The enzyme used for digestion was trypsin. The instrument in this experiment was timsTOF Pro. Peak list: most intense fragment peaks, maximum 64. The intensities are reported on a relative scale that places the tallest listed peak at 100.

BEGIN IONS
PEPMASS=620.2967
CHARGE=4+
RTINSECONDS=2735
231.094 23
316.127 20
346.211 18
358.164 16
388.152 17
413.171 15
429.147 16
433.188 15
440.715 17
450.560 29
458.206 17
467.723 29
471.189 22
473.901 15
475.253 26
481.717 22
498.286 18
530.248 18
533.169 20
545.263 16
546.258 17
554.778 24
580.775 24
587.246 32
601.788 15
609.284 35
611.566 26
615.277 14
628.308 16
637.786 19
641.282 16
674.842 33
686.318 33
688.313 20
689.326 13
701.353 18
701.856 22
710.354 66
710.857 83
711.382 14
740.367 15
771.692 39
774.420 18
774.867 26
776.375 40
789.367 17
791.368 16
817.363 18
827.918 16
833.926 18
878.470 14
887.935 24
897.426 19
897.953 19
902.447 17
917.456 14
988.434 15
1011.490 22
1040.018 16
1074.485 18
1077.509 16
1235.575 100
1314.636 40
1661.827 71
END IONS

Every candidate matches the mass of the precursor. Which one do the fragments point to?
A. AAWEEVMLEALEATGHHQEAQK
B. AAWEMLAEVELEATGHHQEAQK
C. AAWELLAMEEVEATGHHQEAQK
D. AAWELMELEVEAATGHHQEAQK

A. b and y ions with a match: 14 for A, 7 for B, 6 for C and 5 for D.

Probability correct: 0.99
Annotation: 346.211 = y3 | 358.164 = int. EEV | 458.206 = b4 | 467.723 = y8^2+ | 473.901 = y13^3+ | 475.253 = y4 | 545.263 = y10-NH3^2+ | 587.246 = b5 | 609.284 = y11-H2O^2+ | 674.842 = y12^2+ | 686.318 = b6 | 701.353 = y13-H2O^2+ | 701.856 = y13-H2O^2+ isotope | 710.354 = y13^2+ | 710.857 = y13^2+ isotope | 740.367 = y6 | 774.867 = y14^2+ | 817.363 = b7 | 887.935 = y16-H2O^2+ | 1235.575 = y11 | 1661.827 = y15